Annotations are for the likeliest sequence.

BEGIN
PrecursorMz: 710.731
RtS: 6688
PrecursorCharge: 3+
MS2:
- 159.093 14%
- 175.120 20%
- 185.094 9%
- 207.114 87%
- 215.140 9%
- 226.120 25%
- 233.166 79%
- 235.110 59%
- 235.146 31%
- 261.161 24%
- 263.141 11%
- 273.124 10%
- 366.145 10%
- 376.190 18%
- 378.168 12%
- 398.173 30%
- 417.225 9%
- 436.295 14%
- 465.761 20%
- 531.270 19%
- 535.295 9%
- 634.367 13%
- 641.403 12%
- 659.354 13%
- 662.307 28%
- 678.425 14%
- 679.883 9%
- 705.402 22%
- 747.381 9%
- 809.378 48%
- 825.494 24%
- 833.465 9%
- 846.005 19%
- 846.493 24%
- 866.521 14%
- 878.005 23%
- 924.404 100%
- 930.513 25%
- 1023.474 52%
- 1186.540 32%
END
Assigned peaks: 535.295 -> y4, 634.367 -> y5 +V, 705.402 -> y6 +A, 833.465 -> y7 +Q, 930.513 -> y8 +P, 465.761 -> y8^2+, 878.005 -> y15^2+, 261.161 -> b2 +FL, 376.190 -> b3 +D, 641.403 -> y6-64, 866.521 -> y8-64, 846.005 -> y15-64^2+, 233.166 -> a2, 436.295 -> int(PPLK), 678.425 -> int(PPLKLE)
Suggested sequence: FLDPPLKLEFPQAVQM[Oxidation]LK, 90%
Calculated mass: 2129.1595 Da; Share of listed intensity explained: 31%; Bond coverage: 7 of 17; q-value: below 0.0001; Protein match: Aspartate--tRNA ligase, cytoplasmic (A0A8R2M3E1); Taxon: Bombyx mori; Precursor neutral mass: 2129.171 Da; Residues whose order the peaks leave open: F1-L2, P4-F10, Q15-K18

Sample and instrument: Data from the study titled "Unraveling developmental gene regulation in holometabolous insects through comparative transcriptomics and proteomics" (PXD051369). Species sampled: Bombyx mori. Sample conditions: material: whole animal; time: egg, freshly laid (white); stage: egg. Proteins were digested with trypsin. The fragmentation method was HCD, and the measurements were made on Orbitrap Exploris 480.